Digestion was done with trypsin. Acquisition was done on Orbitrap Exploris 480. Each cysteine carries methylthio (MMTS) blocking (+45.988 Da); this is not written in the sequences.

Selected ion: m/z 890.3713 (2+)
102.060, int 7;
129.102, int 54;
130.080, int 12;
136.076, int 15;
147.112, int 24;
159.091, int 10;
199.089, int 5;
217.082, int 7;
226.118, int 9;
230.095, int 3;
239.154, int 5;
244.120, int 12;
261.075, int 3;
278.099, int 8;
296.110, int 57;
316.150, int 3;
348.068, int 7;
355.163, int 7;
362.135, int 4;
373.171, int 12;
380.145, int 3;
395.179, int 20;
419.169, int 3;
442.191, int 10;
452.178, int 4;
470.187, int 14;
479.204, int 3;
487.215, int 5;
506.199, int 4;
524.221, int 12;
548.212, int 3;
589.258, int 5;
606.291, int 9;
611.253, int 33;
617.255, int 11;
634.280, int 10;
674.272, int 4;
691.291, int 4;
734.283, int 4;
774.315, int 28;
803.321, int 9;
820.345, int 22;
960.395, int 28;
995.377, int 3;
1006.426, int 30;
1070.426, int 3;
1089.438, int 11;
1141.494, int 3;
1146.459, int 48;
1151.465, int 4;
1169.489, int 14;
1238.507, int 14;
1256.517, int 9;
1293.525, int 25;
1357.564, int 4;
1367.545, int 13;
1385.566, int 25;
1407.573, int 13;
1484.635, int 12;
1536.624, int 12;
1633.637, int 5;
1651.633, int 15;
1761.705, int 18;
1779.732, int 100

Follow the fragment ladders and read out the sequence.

The neutral mass of the precursor (m/z 890.3713, 2+) is 1778.728 Da.

y ladder, starting at 19.018 for water plus a proton, read from the C-terminus:
y1 147.112: +128.094 = K
y2 296.110: +148.998 = C(+45.99)
y3 395.179: +99.069 = V
y4 524.221: +129.042 = E
y5 611.253: +87.032 = S
y6 774.315: +163.062 = Y
y7 960.395: +186.080 = W
y8 1089.438: +129.043 = E
y9 1146.459: +57.021 = G
y10 1293.525: +147.066 = F
y11 1407.573: +114.048 = N
y12 1536.624: +129.051 = E
y13 1651.633: +115.009 = D
Delta (MH+ - last y): 128.10 = K

Series: b; read from: N-terminus; start: a proton (1.007):
b ion 373.171: +372.164 = a gap consistent with W + W
b ion 487.215: +114.044 = N
b ion 634.280: +147.065 = F
b ion 820.345: +186.065 = a gap that could be W, or A + D, or E + G
b ion 1006.426: +186.081 = W
b ion 1169.489: +163.063 = Y
b ion 1256.517: +87.028 = S
b ion 1385.566: +129.049 = E
b ion 1484.635: +99.069 = V
b ion 1633.637: +149.002 = C(+45.99)
Delta mass, final b ion to full peptide (MH+ minus water): 128.09 = K

The matching peptide is KDENFGEWYSEVCK; 1778.728 Da is its calculated mass.

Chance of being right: 99%
Identified fragments: 147.112 y1; 296.110 y2; 395.179 y3; 524.221 y4; 611.253 y5; 774.315 y6; 960.395 y7; 1089.438 y8; 1146.459 y9; 1293.525 y10; 1407.573 y11; 1536.624 y12; 1651.633 y13; 373.171 b3; 487.215 b4; 634.280 b5; 820.345 b7; 1006.426 b8; 1169.489 b9; 1256.517 b10; 1385.566 b11; 1484.635 b12; 1633.637 b13; 129.102 y1-H2O; 278.099 y2-H2O; 226.118 b2-H2O; 355.163 b3-H2O; 470.187 b4-NH3; 617.255 b5-NH3; 674.272 b6-NH3; 803.321 b7-NH3; 1238.507 b10-H2O; 1367.545 b11-H2O; 606.291 a5; 1141.494 a9; 1357.564 a11; 1779.732 precursor; 217.082 int SE; 316.150 int SEV; 362.135 int YSE-H2O; 380.145 int YSE; 136.076 immonium Y; 159.091 immonium W